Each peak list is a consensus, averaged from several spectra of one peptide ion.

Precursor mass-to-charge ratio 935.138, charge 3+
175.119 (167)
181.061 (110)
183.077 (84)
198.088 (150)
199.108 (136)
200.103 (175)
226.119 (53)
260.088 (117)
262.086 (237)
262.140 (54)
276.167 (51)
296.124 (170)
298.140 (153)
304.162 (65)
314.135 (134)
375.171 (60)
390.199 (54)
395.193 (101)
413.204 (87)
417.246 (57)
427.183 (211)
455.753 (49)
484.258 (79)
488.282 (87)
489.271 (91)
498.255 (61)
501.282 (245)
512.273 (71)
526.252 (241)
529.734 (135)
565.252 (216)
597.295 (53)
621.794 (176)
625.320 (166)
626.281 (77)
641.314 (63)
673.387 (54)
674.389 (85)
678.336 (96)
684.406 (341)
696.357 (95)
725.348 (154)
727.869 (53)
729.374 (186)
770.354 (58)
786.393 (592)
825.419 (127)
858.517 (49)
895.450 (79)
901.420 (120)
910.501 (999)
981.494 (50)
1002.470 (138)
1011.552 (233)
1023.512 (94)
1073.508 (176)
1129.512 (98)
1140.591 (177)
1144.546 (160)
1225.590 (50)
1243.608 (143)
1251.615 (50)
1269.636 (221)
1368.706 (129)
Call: AQPEAEVVAQPESVVEETPEPVAIER
How sure: 0.99
Close rivals: none close
Chemical formula: C121H195N31O45
Theoretical neutral mass: 2802.3923 Da
Share of listed intensity explained: 51%
Order not fixed by the main ion series: A1-Q2, P3-E6, V8-A9, P11-V14, P19-E20, P21-V22
Fragment matches: {"y1": 175.119, "b2-NH3": 183.077, "b2": 200.103, "internal PES-H2O": 296.124, "internal PEA": 298.140, "y2": 304.162, "internal PES": 314.135, "internal PESV": 413.204, "y3": 417.246, "internal PEAE": 427.183, "y8++": 455.753, "y4": 488.282, "internal PESVV": 512.273, "internal PEAEV": 526.252, "internal PEAEVV": 625.320, "b6": 626.281, "internal PESVVE": 641.314, "y6": 684.406, "b7": 725.348, "b9": 895.450, "y8": 910.501, "y18-H2O++": 981.494, "y9": 1011.552, "b10": 1023.512, "y10": 1140.591, "y11-H2O": 1251.615, "y11": 1269.636, "y12": 1368.706}

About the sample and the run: The specimen is from Escherichia coli. Fragment ions were generated by HCD.